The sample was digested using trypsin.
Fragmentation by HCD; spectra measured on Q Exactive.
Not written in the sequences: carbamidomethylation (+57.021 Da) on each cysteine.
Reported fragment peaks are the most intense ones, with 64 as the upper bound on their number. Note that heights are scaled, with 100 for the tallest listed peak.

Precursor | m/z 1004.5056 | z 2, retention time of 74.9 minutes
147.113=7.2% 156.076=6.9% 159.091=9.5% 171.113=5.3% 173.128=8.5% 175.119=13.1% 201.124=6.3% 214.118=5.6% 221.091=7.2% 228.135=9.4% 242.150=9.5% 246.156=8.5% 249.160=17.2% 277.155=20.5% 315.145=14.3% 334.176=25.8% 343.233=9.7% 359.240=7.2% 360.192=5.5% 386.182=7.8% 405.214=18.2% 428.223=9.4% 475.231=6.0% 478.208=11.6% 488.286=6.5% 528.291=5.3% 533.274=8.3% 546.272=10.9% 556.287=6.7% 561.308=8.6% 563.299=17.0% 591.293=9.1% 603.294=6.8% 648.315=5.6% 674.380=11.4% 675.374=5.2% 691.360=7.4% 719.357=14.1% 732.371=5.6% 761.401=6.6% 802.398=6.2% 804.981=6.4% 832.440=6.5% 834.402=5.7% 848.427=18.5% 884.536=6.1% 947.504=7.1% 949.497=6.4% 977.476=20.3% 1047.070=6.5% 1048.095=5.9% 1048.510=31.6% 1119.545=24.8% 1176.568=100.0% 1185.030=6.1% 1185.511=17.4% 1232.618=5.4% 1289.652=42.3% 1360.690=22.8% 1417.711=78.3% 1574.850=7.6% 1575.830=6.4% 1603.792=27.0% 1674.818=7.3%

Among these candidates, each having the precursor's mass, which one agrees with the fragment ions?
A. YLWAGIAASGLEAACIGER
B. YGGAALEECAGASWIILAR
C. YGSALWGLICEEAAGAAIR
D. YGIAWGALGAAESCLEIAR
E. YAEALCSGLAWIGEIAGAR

Which one? D, YGIAWGALGAAESCLEIAR. Series b and y, matched ions: 5 for A, 5 for B, 4 for C, 23 for D and 2 for E.

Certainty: 0.99
Annotation:
y1 175.119
y2 246.156
y3 359.240
y4 488.286
y6 761.401
y7 848.427
y8 977.476
y9 1048.510
y10 1119.545
y11 1176.568
y12 1289.652
y13 1360.690
y14 1417.711
y15 1603.792
y15^2+ 802.398
y16 1674.818
b2 221.091
b3 334.176
b4 405.214
b5 591.293
b6 648.315
b7 719.357
b8 832.440
a5 563.299
a7 691.360
int. GI 171.113
int. GIA 242.150
int. AWG 315.145
int. AWGA 386.182
immonium W 159.091